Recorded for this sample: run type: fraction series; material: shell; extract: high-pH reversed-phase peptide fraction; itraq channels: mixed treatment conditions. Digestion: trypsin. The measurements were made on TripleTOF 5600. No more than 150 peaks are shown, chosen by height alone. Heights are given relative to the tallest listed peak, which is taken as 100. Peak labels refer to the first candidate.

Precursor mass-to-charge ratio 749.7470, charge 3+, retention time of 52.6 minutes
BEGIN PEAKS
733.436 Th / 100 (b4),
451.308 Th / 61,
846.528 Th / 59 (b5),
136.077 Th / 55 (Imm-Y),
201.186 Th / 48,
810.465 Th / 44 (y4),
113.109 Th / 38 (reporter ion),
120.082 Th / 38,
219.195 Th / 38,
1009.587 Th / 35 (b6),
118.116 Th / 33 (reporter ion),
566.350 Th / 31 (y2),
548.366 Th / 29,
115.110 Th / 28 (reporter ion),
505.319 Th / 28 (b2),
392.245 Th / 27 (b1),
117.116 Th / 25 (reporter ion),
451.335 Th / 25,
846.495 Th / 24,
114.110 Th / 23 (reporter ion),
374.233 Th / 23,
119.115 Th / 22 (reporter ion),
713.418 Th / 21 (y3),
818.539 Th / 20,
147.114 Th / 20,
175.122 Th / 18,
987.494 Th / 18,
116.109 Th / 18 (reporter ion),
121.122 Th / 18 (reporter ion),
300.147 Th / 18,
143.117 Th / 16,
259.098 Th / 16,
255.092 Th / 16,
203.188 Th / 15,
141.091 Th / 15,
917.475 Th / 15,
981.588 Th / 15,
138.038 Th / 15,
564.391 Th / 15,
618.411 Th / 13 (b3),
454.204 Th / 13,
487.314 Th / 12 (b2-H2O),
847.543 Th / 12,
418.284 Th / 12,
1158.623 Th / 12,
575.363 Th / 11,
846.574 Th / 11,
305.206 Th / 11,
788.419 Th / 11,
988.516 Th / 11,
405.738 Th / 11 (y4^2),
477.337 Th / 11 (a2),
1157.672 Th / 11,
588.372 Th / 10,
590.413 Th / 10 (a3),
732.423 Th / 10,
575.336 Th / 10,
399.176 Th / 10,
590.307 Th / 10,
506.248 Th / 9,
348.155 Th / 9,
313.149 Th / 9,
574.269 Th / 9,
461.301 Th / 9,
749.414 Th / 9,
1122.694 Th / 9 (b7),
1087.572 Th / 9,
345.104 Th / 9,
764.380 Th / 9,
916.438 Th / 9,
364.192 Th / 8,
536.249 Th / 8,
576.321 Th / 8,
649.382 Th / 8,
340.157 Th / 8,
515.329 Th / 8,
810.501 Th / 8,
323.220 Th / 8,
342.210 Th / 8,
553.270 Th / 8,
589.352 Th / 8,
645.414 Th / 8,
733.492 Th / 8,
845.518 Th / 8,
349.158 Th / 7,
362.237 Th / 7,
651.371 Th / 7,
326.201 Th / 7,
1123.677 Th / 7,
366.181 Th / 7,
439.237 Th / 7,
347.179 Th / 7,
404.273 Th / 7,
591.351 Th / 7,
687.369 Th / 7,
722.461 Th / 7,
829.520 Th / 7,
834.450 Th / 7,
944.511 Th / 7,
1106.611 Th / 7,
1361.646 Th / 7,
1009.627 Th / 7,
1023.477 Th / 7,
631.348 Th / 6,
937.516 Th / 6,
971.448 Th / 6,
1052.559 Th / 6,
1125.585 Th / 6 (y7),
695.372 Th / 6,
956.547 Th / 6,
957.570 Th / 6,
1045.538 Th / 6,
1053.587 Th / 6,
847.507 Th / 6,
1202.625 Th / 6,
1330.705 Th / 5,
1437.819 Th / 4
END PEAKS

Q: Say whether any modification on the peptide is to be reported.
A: Yes, modified as follows: an iTRAQ 8-plex tag on the N-terminus and an iTRAQ 8-plex tag on K14.

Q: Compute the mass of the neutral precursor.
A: From (m/z − 1.00728) × 3 we get 2246.219 Da.

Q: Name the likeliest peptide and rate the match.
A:
* (itraq8)-SILDLYLGEEPFDK(itraq8), probability 99%

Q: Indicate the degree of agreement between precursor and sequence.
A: Error in ppm: -4.6 (calculated m/z 749.7505).

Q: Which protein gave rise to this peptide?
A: Chalcone isomerase domain-containing protein (Ahy_B06g079980, A0A444YGX3), residues 259 to 272; number of other genes with the same peptide: 1.

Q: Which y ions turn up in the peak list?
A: y2, y3, y4 and y7.

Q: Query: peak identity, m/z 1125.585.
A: Ion: y7. m/z: 1125.585. Corresponds to the last 7 residues (GEEPFDK), charge 1+.